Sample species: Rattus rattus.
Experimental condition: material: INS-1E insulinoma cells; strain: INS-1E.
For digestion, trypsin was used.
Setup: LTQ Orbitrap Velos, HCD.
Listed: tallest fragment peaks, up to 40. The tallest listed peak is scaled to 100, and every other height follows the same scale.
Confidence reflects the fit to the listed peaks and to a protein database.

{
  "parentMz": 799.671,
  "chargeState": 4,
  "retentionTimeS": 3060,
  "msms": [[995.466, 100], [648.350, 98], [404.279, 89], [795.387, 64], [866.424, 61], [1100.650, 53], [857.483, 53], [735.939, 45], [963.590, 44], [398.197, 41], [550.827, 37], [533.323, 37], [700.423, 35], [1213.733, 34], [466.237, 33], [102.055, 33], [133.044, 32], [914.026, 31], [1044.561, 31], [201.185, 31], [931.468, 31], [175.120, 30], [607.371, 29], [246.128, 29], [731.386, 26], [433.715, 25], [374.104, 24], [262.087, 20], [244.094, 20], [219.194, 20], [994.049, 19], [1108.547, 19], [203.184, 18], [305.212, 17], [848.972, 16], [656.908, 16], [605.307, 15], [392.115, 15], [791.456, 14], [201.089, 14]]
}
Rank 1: [iTRAQ8plex]-VEDM[Oxidation]AELTC[Carbamidomethyl]LNEASVLHNLK[iTRAQ8plex]ER
Probability correct: 0.99
Explained intensity: 85%; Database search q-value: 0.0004; Measured neutral mass: 3194.655 Da
Explained peaks:
* 102.055 = imm E
* 133.044 = imm C(cam)
* 175.120 = y1
* 201.089 = int. AE
* 244.094 = int. NE
* 262.087 = int. TC[Carbamidomethyl]
* 305.212 = tag ion
* 374.104 = int. EDM[Oxidation]-H2O
* 392.115 = int. EDM[Oxidation]
* 404.279 = b1
* 533.323 = b2
* 550.827 = y6^2+
* 607.371 = y7^2+
* 648.350 = b3
* 656.908 = y8^2+
* 700.423 = y9^2+
* 731.386 = b4-CH4SO
* 735.939 = y10^2+
* 791.456 = y11-H2O^2+
* 795.387 = b4
* 848.972 = y12-NH3^2+
* 857.483 = y12^2+
* 866.424 = b5
* 914.026 = y13^2+
* 931.468 = y21^3+
* 963.590 = y5
* 994.049 = y14^2+
* 995.466 = b6
* 1044.561 = y15^2+
* 1100.650 = y6
* 1108.547 = b7
* 1213.733 = y7